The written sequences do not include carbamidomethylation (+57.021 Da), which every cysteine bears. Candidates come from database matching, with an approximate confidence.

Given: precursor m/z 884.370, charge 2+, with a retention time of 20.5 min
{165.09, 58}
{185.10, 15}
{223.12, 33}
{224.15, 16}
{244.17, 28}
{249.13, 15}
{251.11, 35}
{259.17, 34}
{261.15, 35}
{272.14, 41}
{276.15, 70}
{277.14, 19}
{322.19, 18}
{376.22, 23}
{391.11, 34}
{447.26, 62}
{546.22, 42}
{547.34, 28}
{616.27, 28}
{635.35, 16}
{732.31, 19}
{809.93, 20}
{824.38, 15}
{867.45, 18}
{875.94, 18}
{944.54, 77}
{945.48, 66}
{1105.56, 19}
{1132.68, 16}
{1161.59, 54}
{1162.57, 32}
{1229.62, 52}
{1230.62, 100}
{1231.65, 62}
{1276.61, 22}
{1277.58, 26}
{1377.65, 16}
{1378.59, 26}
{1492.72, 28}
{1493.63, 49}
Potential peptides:
1. FQDTDGCPDWVADNK (99%)
PTMs: only the fixed ones
Molecular formula: C75H106N20O28S
Theoretical neutral mass: 1766.7206 Da
Explained intensity: 43%
Bond coverage: 10 of 14
Protein: Thrombospondin type 3 repeat (Nmar_1527, A9A4W9)
Organism: Nitrosopumilus maritimus
Neutral mass: 1766.725 Da
Fragment ions:
{165.09, 58} unassigned
{185.10, 15} unassigned
{223.12, 33} unassigned
{224.15, 16} unassigned
{244.17, 28} y2-NH3
{249.13, 15} unassigned
{251.11, 35} unassigned
{259.17, 34} b2-NH3
{261.15, 35} y2
{272.14, 41} unassigned
{276.15, 70} b2
{277.14, 19} unassigned
{322.19, 18} unassigned
{376.22, 23} y3
{391.11, 34} b3
{447.26, 62} y4
{546.22, 42} y5
{547.34, 28} unassigned
{616.27, 28} unassigned
{635.35, 16} unassigned
{732.31, 19} y6
{809.93, 20} unassigned
{824.38, 15} b7
{867.45, 18} unassigned
{875.94, 18} unassigned
{944.54, 77} y8
{945.48, 66} unassigned
{1105.56, 19} unassigned
{1132.68, 16} unassigned
{1161.59, 54} y10
{1162.57, 32} y10 isotope
{1229.62, 52} unassigned
{1230.62, 100} unassigned
{1231.65, 62} unassigned
{1276.61, 22} y11
{1277.58, 26} unassigned
{1377.65, 16} y12
{1378.59, 26} unassigned
{1492.72, 28} y13
{1493.63, 49} unassigned

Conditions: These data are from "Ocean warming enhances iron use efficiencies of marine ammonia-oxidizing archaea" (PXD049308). The sample derives from Nitrosopumilus maritimus SCM1. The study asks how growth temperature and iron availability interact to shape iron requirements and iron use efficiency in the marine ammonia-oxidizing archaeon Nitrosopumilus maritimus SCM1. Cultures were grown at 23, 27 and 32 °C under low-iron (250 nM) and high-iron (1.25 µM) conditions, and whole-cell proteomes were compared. Conditions of this sample: strain: SCM1; material: whole cells; medium: trace metal clean medium with 1 mM ammonia. Protein cleavage by trypsin. The experiment used Orbitrap Fusion as its mass spectrometer. Fragment masses are of low resolution, good to about 0.5 m/z.